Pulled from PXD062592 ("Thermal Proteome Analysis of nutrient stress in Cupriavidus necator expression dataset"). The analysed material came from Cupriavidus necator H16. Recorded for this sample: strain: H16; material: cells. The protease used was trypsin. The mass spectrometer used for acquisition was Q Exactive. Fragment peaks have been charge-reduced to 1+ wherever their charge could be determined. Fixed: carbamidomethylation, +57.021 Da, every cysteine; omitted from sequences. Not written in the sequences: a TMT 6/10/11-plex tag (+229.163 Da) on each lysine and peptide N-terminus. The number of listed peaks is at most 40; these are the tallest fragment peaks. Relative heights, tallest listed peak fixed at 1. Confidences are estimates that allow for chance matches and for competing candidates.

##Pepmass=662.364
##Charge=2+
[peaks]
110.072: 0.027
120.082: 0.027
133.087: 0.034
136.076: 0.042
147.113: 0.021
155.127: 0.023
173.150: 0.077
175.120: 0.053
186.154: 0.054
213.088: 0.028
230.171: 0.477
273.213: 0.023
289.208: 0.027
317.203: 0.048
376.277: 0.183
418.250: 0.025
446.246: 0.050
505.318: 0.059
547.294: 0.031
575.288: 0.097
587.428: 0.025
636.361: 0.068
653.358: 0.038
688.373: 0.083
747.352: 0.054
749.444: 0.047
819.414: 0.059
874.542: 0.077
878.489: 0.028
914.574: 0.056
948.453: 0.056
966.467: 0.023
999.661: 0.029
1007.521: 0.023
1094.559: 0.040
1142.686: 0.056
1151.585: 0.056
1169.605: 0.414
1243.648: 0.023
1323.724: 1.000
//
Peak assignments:
376.277 y1
505.318 y2
636.361 y3
749.444 y4
878.489 y5
1007.521 y6
317.203 b1
446.246 b2
575.288 b3
688.373 b4
819.414 b5
948.453 b6
289.208 a1
418.250 a2
547.294 a3
653.358 precursor-H2O++
1323.724 precursor
230.171 cleaved tag
Interpretation: SEELMEK (0.99)
Modifications: only the fixed ones | Molecular formula: C51[13C]8H100N10[15N]2O19S | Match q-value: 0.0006 | Organism: Cupriavidus necator | Neutral mass: 1322.713 Da | Cleavage: one end was not made by the enzyme